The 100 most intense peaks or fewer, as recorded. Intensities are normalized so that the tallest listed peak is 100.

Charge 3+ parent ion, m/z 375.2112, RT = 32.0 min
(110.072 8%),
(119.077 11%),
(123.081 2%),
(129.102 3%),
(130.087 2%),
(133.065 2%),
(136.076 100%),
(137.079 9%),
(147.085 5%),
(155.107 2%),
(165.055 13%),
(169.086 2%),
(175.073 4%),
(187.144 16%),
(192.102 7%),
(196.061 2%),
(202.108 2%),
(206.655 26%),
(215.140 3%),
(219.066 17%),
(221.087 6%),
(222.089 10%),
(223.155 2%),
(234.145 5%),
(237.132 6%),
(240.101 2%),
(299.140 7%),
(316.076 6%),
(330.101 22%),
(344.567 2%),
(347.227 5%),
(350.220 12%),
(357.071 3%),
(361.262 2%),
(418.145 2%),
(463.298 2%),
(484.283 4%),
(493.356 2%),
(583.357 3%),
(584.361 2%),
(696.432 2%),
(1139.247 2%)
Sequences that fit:
  YYTIVHISK 0.99
Modified residues: none | Elemental formula: C54H82N12O14 | Calculated mass: 1122.6073 Da | Error: +3.9 ppm | Cleavages seen: 5 of 8 | Observed mass: 1122.612 Da | Residues the ladder does not order: Y1-T3, S8-K9
Assigned peaks:
110.072  imm H
129.102  y_1-H2O
130.087  y_1-NH3
136.076  imm Y
137.079  imm Y M+1
187.144  internal TI-CO
215.140  internal TI
234.145  y_2
237.132  internal VH
299.140  a_2
347.227  y_3
463.298  internal IVHI
484.283  y_4
583.357  y_5
584.361  y_5 M+1
696.432  y_6

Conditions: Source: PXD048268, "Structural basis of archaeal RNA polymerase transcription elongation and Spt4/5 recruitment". The biological material was derived from Pyrococcus furiosus. Recorded for this sample: material: His-tag affinity eluate from cell lysate; genotype: His-tagged rpoD (RNA polymerase subunit D); treatment: pulldown bait: His-tagged RNA polymerase; time: 12 hours growth; medium: half-strength SME with yeast extract, peptone, pyruvate; setting: 95 °C, anaerobic. Digestion protease: trypsin. Mass spectrometer used: Q Exactive HF.